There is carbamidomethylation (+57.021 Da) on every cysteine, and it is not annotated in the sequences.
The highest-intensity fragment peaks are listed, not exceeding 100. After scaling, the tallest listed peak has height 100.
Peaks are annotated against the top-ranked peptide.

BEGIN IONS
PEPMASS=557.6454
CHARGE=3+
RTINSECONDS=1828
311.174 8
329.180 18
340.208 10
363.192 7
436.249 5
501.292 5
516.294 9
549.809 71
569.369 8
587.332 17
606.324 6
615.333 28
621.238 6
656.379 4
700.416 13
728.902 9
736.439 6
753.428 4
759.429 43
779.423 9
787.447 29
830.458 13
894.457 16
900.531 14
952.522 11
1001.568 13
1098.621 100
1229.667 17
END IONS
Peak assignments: 363.192: y3 +TDK, 759.429: y7, 1001.568: y10 +GGK, 501.292: y10++, 1098.621: y11 +P, 549.809: y11++, 1229.667: y12 +M, 615.333: y12++, 728.902: y14++ +NI, 779.423: y15++ +T, 329.180: b3 +LTN, 606.324: y12-H2O++, 311.174: b3-H2O
Putative peptide: LTNIMPGGKPISVTDK
Match probability: 0.99
Mods: none; Formula: C73H127N19O23S; Calculated mass: 1669.9073 Da; Matched intensity: 67%; Measured neutral mass: 1669.914 Da; Order not fixed by the main ion series: G7-K9, P10-V13, T14-K16

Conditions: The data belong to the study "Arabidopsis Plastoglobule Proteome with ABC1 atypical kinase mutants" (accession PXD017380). The sample analysed here came from Arabidopsis thaliana. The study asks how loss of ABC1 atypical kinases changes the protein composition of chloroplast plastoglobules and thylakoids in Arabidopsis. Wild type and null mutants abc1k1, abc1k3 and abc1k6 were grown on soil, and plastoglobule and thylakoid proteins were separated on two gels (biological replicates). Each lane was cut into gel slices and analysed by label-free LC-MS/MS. Experimental condition: strain: Col-0; time: 2.5 weeks growth; medium: soil, 16 hour photoperiod. Digestion: trypsin. The measurements were made on Q Exactive.